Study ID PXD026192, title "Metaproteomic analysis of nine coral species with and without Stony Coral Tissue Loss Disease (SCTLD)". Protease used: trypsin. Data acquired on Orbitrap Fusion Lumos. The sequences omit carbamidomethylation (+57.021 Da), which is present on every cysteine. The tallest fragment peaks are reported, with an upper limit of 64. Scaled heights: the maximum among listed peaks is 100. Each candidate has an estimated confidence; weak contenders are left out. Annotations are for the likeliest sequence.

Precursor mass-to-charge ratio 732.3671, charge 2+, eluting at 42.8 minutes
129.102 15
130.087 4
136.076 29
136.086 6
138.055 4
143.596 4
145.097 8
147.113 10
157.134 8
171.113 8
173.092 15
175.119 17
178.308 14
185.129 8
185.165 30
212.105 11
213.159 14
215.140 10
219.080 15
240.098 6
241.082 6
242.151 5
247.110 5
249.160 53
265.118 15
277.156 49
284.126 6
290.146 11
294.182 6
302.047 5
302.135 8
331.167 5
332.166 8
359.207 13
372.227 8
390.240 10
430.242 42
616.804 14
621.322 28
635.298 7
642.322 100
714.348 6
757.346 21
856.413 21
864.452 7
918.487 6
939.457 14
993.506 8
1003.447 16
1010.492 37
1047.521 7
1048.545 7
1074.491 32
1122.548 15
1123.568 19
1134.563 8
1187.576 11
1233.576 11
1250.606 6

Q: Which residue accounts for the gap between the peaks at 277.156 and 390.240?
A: The gap amounts to 113.084; the matching residue is leucine or isoleucine (L/I) at residue mass 113.084.

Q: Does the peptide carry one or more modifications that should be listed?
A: Yes. Modification list: oxidation on M5.

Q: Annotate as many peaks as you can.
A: immonium Y (136.08) | IA-CO internal (157.13) | y1 (175.12) | IA internal (185.13) | AM(ox) internal (219.08) | M(ox)V internal (247.11) | a2 (249.16) | b2 (277.16) | PDA internal (284.13) | IAM(ox) internal (332.17) | y3 (359.21) | b3-H2O (372.23) | b3 (390.24) | y4 (430.24) | y6 (642.32) | y7 (757.35) | y8 (856.41) | y9-CH4SO (939.46) | y9 (1003.45) | y10-CH4SO (1010.49) | y10 (1074.49) | y11 (1187.58)

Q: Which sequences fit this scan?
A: YLIAM(ox)VDPDAPSR, probability 99%

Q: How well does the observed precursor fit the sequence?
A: Theory gives m/z 732.3636; the error is then +4.8 ppm.

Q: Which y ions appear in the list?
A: y1, y3, y4, y6, y7, y8, y9, y10 and y11.

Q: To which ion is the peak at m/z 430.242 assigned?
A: m/z 430.242 corresponds to y4, i.e. the last 4 residues (APSR), charge 1+.

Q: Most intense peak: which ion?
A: That peak, m/z 642.322, is y6: the last 6 residues (PDAPSR), charge 1+.